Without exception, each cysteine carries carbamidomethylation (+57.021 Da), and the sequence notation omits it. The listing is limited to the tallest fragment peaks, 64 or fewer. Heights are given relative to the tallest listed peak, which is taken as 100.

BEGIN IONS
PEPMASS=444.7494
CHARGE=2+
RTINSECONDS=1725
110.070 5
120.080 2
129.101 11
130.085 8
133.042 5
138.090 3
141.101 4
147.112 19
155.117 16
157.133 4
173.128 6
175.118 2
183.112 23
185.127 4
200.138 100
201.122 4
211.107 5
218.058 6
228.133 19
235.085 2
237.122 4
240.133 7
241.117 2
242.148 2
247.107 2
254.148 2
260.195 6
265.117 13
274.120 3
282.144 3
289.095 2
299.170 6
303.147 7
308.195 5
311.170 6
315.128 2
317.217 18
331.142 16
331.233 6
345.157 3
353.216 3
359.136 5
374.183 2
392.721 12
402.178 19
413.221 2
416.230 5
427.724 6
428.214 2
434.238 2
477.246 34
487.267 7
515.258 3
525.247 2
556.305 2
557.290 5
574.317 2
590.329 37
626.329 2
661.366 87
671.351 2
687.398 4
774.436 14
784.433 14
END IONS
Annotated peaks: {"147.112": "y1+", "260.195": "y2+", "317.217": "y3+", "477.246": "y4+", "590.329": "y5+", "661.366": "y6+", "228.133": "b2+", "299.170": "b3+", "129.101": "y1-H2O+", "130.085": "y1-NH3+", "211.107": "b2-NH3+", "282.144": "b3-NH3+", "200.138": "a2+", "157.133": "int. LA-CO", "185.127": "int. LA", "218.058": "int. CG", "274.120": "int. LC", "331.142": "int. LCG", "345.157": "int. ALC", "402.178": "int. ALCG", "133.042": "imm. C(cam)"}
First choice: NLALCGIK
Match probability: 99%
Mods: only the fixed ones; Calculated monoisotopic mass: 887.4899 Da; Bond coverage: 6 of 7; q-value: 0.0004; Observed mass: 887.484 Da; Residues whose order the peaks leave open: N1-L2

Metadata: Organism of origin: Flavobacterium johnsoniae UW101. Sample conditions: strain: UW101; material: soluble fraction; extract: SDS-PAGE gel bands, trypsin digest. Protease for the digest: trypsin. MS/MS acquired on Orbitrap Fusion Lumos.